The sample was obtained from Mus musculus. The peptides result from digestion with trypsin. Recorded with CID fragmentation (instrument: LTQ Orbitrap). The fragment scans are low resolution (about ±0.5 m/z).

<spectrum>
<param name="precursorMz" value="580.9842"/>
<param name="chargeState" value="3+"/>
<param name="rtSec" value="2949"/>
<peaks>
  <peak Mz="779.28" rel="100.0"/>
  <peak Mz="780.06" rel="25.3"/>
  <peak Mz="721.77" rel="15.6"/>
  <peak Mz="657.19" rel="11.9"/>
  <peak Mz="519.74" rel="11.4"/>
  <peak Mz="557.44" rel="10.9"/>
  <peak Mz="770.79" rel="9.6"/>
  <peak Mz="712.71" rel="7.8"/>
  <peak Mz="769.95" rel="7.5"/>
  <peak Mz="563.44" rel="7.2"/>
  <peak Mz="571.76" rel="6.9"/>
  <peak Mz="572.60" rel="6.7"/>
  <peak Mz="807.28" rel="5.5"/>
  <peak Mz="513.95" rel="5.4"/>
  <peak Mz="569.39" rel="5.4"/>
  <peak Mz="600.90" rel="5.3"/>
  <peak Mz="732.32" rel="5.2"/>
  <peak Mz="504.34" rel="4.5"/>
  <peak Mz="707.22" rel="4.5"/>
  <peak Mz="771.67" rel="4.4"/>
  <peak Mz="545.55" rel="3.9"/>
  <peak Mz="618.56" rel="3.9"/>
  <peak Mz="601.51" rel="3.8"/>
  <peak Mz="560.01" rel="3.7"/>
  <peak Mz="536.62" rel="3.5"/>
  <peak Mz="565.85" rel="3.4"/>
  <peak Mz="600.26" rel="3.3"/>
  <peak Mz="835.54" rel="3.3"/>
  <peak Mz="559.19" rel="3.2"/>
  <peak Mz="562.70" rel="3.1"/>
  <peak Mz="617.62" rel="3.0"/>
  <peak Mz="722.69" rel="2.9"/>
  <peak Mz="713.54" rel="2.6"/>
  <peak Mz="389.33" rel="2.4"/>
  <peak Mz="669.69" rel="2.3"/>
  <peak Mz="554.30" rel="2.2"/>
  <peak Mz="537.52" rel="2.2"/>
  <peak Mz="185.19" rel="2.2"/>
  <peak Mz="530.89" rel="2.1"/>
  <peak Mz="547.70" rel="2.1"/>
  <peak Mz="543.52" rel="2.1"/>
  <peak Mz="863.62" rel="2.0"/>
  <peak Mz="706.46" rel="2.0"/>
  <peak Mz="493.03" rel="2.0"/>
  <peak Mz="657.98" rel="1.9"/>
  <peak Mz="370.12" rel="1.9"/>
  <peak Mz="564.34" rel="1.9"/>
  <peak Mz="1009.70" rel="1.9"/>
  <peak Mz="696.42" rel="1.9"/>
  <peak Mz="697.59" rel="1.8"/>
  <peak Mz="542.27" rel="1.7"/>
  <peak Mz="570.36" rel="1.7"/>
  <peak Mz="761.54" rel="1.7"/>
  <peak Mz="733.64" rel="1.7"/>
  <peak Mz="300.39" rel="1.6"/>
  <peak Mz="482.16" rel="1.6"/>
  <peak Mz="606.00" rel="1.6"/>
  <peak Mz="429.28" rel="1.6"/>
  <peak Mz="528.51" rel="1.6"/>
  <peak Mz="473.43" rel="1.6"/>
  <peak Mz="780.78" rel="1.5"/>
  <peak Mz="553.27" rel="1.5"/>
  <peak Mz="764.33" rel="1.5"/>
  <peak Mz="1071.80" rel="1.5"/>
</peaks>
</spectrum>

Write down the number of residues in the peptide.
Residue count: 15.

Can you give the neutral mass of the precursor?
A neutral mass of 1739.931 Da follows from (m/z − 1.00728) × 3.

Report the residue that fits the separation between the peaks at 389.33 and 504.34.
The gap is 115.01, which matches aspartate (D), residue mass 115.03.

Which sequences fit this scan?
- ALDEIKPLEDLDNKK (confident)

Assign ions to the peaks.
185.19 → b2+
389.33 → y3+
504.34 → y4+
519.74 → y13+++
557.44 → y14+++
562.70 → b10++
657.19 → y11++
721.77 → y12++
732.32 → y6+
770.79 → y13-NH3++
779.28 → y13++
835.54 → y14++

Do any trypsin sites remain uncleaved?
1 skipped, after K14.